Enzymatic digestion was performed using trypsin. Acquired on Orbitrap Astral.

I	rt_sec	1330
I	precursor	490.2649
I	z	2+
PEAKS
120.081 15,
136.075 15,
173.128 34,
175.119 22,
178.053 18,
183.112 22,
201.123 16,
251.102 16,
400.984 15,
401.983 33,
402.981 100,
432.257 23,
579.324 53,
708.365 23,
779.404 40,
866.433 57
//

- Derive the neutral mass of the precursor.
  Result 978.515 Da; calc: (m/z − 1.00728) × 2.

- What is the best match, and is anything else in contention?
  * LSAEFGSLR, 85%

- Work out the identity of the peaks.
  y1 175.119
y4 432.257
y5 579.324
y6 708.365
y7 779.404
y8 866.433
b2 201.123
b2-H2O 183.112
a2 173.128
imm. F 120.081

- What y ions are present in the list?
  y1, y4, y5, y6, y7 and y8.

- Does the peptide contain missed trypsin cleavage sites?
  No.